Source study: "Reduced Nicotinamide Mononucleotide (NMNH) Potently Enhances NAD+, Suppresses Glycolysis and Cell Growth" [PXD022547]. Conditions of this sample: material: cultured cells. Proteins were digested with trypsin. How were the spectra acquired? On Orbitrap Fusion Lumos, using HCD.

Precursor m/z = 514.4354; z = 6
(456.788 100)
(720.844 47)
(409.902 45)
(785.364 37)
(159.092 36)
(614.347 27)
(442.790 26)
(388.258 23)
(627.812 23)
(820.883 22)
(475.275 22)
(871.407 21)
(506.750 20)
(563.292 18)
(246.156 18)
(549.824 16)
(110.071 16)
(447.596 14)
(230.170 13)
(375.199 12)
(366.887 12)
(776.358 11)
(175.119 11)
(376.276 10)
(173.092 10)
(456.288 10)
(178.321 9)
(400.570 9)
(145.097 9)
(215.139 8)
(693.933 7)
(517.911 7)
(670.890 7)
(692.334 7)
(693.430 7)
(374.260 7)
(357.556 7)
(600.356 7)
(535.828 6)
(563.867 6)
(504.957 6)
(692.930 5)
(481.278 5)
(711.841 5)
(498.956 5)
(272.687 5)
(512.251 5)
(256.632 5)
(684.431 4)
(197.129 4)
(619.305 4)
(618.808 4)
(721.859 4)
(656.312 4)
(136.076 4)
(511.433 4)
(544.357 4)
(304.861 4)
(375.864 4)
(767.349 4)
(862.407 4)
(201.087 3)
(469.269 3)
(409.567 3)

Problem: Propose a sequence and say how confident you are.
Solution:
1. (tmt)-STK(tmt)HWELTAEGEEIAREGSHEAR: 0.99

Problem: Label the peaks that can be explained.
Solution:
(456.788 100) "b4²⁺"
(720.844 47) "y13²⁺"
(409.902 45) "b6³⁺"
(785.364 37) "unassigned"
(159.092 36) "W immonium"
(614.347 27) "b6²⁺"
(442.790 26) "unassigned"
(388.258 23) "b3²⁺"
(627.812 23) "y11²⁺"
(820.883 22) "y15²⁺"
(475.275 22) "unassigned"
(871.407 21) "y16²⁺"
(506.750 20) "y9²⁺"
(563.292 18) "y10²⁺"
(246.156 18) "y2"
(549.824 16) "b5²⁺"
(110.071 16) "H immonium"
(447.596 14) "b7³⁺"
(230.170 13) "tag ion"
(375.199 12) "y3"
(366.887 12) "b5³⁺"
(776.358 11) "y14-H2O²⁺"
(175.119 11) "y1"
(376.276 10) "unassigned"
(173.092 10) "TA internal"
(456.288 10) "unassigned"
(178.321 9) "unassigned"
(400.570 9) "unassigned"
(145.097 9) "TA-CO internal"
(215.139 8) "LT internal"
(693.933 7) "unassigned"
(517.911 7) "unassigned"
(670.890 7) "b7²⁺"
(692.334 7) "y12²⁺"
(693.430 7) "unassigned"
(374.260 7) "unassigned"
(357.556 7) "unassigned"
(600.356 7) "unassigned"
(535.828 6) "unassigned"
(563.867 6) "unassigned"
(504.957 6) "b9³⁺"
(692.930 5) "unassigned"
(481.278 5) "b8³⁺"
(711.841 5) "y13-H2O²⁺"
(498.956 5) "unassigned"
(272.687 5) "unassigned"
(512.251 5) "unassigned"
(256.632 5) "y4²⁺"
(684.431 4) "unassigned"
(197.129 4) "LT-H2O internal"
(619.305 4) "y11-NH3²⁺"
(618.808 4) "y11-H2O²⁺"
(721.859 4) "unassigned"
(656.312 4) "y6"
(136.076 4) "unassigned"
(511.433 4) "p-H2O⁶⁺"
(544.357 4) "unassigned"
(304.861 4) "b4³⁺"
(375.864 4) "y10³⁺"
(767.349 4) "y7-H2O"
(862.407 4) "y16-H2O²⁺"
(201.087 3) "AE internal"
(469.269 3) "unassigned"
(409.567 3) "unassigned"